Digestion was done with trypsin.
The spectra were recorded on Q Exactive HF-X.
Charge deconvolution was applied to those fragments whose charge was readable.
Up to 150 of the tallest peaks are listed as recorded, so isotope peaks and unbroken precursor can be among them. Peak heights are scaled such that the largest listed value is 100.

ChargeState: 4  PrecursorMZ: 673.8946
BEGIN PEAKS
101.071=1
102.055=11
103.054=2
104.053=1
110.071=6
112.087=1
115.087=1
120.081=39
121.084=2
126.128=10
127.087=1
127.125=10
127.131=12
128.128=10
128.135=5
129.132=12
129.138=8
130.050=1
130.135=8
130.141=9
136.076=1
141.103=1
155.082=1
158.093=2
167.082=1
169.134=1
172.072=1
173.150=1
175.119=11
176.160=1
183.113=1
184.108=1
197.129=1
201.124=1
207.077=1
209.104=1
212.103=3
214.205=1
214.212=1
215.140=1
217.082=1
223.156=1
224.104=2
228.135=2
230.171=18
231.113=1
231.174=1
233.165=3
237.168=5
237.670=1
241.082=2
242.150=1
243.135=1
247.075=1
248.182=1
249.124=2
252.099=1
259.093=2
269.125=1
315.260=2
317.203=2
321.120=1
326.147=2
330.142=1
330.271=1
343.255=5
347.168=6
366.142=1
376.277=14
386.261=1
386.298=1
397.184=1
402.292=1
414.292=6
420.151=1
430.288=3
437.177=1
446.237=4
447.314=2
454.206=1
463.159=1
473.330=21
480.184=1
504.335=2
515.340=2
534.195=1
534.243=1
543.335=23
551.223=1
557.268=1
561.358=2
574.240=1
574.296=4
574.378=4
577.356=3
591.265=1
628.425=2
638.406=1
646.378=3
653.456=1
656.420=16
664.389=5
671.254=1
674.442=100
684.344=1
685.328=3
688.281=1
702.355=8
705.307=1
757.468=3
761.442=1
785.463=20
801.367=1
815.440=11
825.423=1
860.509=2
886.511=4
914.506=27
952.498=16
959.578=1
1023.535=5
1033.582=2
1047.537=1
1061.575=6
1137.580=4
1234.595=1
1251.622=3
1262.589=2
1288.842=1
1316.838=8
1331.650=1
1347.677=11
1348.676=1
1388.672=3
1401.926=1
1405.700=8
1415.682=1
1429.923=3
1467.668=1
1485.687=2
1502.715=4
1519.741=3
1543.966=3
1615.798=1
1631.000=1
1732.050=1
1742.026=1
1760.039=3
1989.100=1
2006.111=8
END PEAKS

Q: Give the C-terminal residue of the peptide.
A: That is lysine (K).

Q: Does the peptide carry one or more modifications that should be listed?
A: Yes, this peptide has a TMT 6/10/11-plex tag on the N-terminus, a TMT 6/10/11-plex tag on K8 and a TMT 6/10/11-plex tag on K18.

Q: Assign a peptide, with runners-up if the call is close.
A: [+229.1629]-SIFSPVVK[+229.1629]LNSEMDITPK[+229.1629]
Estimated probability: 99%

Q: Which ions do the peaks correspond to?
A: 102.055 imm. E, 104.053 imm. M, 120.081 imm. F, 121.084 imm. F M+1, 126.128 reporter ion, 127.125 reporter ion, 127.131 reporter ion, 128.128 reporter ion, 128.135 reporter ion, 129.132 reporter ion, 129.138 reporter ion, 130.135 reporter ion, 130.141 reporter ion, 230.171 whole tag, 231.174 whole tag M+1, 237.168 y2^2+, 237.670 y2^2+ M+1, 317.203 b1, 376.277 y1, 402.292 a2, 430.288 b2, 473.330 y2, 574.378 y3, 577.356 b3, 646.378 b4-18, 653.456 int. PVVK[+229.1629], 664.389 b4, 761.442 b5, 785.463 y5-17, 860.509 b6, 959.578 b7, 1288.842 a8, 1316.838 b8, 1401.926 a9, 1429.923 b9, 1543.966 b10, 1631.000 b11, 1732.050 a12, 1742.026 b12-18, 1760.039 b12, 2006.111 b14

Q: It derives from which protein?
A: Myoferlin (MYOF, Q9NZM1), residues 1230 to 1247.

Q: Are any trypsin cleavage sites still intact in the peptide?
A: Yes, 1; the enzyme did not cut after K8.

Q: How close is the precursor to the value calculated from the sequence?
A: m/z calculated: 673.8945. Resulting error: +0.1 ppm.